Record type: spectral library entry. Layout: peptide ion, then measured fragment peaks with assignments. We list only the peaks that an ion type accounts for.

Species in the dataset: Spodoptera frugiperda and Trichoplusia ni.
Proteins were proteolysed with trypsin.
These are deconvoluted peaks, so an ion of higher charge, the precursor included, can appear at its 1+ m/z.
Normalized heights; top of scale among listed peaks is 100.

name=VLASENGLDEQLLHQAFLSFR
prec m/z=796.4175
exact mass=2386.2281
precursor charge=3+
110.072/9 imm(H)
120.081/17 imm(F)
175.119/11 y1+
185.165/100 a2+
213.160/47 b2+
286.140/22 int(GLD)
409.219/5 y3+
669.374/6 y5+
740.410/7 y6+
868.468/11 y7+
1005.527/19 y8+
1118.611/13 y9+
1231.699/9 y10+
1603.825/5 y13+
END
ID confidence: 99%

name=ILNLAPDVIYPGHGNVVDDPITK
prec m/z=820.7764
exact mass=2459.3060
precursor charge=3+
110.071/24 imm(H)
129.102/18 y1-H2O+
130.086/8 y1-NH3+
136.076/33 imm(Y)
147.113/16 y1+
157.133/8 int(LA-CO)
185.128/16 int(LA)
185.164/8 int(VI-CO)
199.180/64 a2+
200.139/28 int(LN-CO)
213.087/43 int(PD)
213.159/9 int(VI)
215.139/9 int(IT)
227.175/45 b2+
228.134/71 int(LN)
230.150/10 y2-H2O+
248.160/47 y2+
284.124/7 int(APD)
299.171/42 int(NLA)
312.155/92 int(PDV)
312.191/10 int(PIT)
341.218/99 b3+
383.192/11 int(APDV)
412.255/35 int(LNLA)
425.240/34 int(PDVI)
426.309/10 a4+
454.303/9 b4+
458.297/77 y4+
573.324/15 y5+
588.302/12 int(PDVIY)
688.344/9 y6+
1057.551/14 y10+
1194.612/13 y11+
1251.632/8 y12+
1348.684/100 y13+
1511.746/35 y14+
1935.978/17 y18+
END
ID confidence: 99%

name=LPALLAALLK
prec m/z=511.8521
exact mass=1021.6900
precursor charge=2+
129.102/35 y1-H2O+
130.086/26 y1-NH3+
141.102/58 int(PA-CO)
147.112/37 y1+
157.133/24 int(AL-CO)
169.097/100 int(PA)
183.149/37 a2+
185.128/14 int(AL)
199.180/9 int(LL-CO)
211.144/35 b2+
227.175/3 int(LL)
242.185/3 y2-H2O+
256.165/30 int(LAA)
260.196/30 y2+
282.181/66 b3+
298.211/18 int(ALL)
367.270/12 a4+
369.248/47 int(ALLA)
373.280/15 y3+
395.264/25 b4+
444.318/18 y4+
466.299/12 int(PALLA)
508.349/3 b5+
515.354/39 y5+
537.340/35 int(PALLAA)
622.425/3 a7+
628.438/48 y6+
650.423/17 b7+
741.522/73 y7+
812.560/77 y8+
909.612/73 y9+
END
ID confidence: 99%

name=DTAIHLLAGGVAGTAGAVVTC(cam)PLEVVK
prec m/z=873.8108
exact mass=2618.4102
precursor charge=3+
110.072/27 imm(H)
129.066/13 int(AG)
129.102/33 y1-H2O+
130.086/24 y1-NH3+
147.113/50 y1+
157.134/35 int(AI-CO)
171.113/17 int(VA)
171.149/14 int(VV-CO)
183.149/13 int(PL-CO)
185.129/37 int(AI)
199.144/13 int(VV)
201.124/17 int(VT)
211.145/21 int(PL)
212.103/42 int(AGT-H2O)
228.135/22 int(GVA)
229.118/13 int(EV)
230.113/17 int(AGT)
246.181/22 y2+
270.108/13 b3-H2O+
345.250/15 y3+
439.257/42 int(PLEV)
500.216/24 int(C(cam)PLE)
538.255/22 b5+
651.349/56 b6+
684.434/68 y6+
764.429/37 b7+
835.466/45 b8+
844.460/58 y7+
892.484/14 b9+
945.510/89 y8+
949.509/100 b10+
1044.577/93 y9+
1048.582/75 b11+
1119.620/49 b12+
1143.655/25 y10+
1176.637/15 b13+
1259.678/36 b14-H2O+
1271.695/23 y12+
1277.674/26 b14+
1330.712/37 b15-H2O+
1387.734/49 b16-H2O+
1405.741/22 b16+
1458.773/13 b17-H2O+
END
ID confidence: 99%